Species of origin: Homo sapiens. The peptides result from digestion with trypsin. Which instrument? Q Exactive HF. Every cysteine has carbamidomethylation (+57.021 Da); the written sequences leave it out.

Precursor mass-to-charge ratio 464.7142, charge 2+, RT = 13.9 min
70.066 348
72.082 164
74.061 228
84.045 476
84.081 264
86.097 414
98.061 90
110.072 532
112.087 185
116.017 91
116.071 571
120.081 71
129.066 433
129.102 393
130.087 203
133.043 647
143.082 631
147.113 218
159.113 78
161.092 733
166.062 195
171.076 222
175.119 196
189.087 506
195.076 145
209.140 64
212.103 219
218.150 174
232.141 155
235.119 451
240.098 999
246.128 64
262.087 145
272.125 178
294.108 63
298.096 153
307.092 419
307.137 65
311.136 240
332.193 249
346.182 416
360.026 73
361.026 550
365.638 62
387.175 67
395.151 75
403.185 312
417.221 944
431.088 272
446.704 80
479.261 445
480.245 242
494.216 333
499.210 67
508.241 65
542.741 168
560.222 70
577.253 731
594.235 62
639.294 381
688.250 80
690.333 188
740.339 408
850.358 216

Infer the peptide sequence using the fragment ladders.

From precursor m/z 464.7142 and charge 2+, the neutral mass comes to 927.414 Da.

y ladder, starting at 19.018 for water plus a proton, read from the C-terminus:
y1 147.113: +128.095 = K
y2 218.150: +71.037 = A
y3 332.193: +114.043 = N
y4 479.261: +147.068 = F
y5 639.294: +160.033 = C(+57.02)
y6 740.339: +101.045 = T
Remaining mass between the last y ion and MH+: 188.08 = a gap (could be S + T, in either order)

Combined: <188.08>TCFNAK. These steps give only the mass of each gap.

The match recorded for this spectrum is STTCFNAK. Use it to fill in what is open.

188.08 Da is ST, whose residues add up to 188.080.
The peptide's calculated mass is 927.412 Da.

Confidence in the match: very high
Peak labels: immonium T (74.061); immonium K-NH3 (84.081); immonium F (120.081); y1-H2O+ (129.102); y1-NH3+ (130.087); immonium C(cam) (133.043); y1+ (147.113); a2+ (161.092); b2-H2O+ (171.076); b2+ (189.087); y2+ (218.150); b3-H2O+ (272.125); y3+ (332.193); y4+ (479.261); y5+ (639.294); y6+ (740.339)